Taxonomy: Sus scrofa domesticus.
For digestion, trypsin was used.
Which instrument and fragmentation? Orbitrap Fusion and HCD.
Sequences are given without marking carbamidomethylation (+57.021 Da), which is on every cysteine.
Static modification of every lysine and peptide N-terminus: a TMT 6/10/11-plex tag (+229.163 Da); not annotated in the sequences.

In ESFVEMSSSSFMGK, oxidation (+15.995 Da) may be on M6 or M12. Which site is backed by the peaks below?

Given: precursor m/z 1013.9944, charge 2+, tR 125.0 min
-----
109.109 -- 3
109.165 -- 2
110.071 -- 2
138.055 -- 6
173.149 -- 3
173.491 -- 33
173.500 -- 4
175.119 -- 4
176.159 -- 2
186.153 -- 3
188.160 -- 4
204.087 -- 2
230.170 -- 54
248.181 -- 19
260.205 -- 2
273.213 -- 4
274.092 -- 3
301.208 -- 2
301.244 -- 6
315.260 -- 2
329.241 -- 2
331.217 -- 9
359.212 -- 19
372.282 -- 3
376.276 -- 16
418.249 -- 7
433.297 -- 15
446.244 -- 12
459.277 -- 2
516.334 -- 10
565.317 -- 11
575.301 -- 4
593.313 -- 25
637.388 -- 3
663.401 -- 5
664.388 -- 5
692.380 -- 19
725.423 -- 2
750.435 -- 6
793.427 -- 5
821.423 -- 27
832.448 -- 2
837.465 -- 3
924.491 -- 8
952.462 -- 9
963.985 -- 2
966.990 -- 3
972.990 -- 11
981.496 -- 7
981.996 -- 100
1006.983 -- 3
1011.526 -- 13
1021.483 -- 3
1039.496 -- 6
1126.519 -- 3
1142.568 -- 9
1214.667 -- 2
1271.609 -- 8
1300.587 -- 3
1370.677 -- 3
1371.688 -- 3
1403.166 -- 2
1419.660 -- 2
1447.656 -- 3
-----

The modification is on M12: ESFVEMSSSSFM(+15.99)GK. A fit to b6 at 952.462, b7 at 1039.496 and b8 at 1126.519 is obtained with M12 and not with M6.

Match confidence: almost certain
Ion assignments:
230.17 → intact tag
331.22 → a1
359.21 → b1
376.28 → y1
418.25 → a2
433.30 → y2
446.24 → b2
516.33 → y3-CH4SO
565.32 → a3
575.30 → b3-H2O
593.31 → b3
663.40 → y4-CH4SO
664.39 → a4
692.38 → b4
750.44 → y5-CH4SO
793.43 → a5
821.42 → b5
837.47 → y6-CH4SO
924.49 → y7-CH4SO
952.46 → b6
982.00 → p-CH4SO²⁺
1011.53 → y8-CH4SO
1021.48 → b7-H2O
1039.50 → b7
1126.52 → b8
1142.57 → y9-CH4SO
1271.61 → y10-CH4SO
1300.59 → b10
1370.68 → y11-CH4SO
1371.69 → y11-CH4SO iso1
1419.66 → a11
1447.66 → b11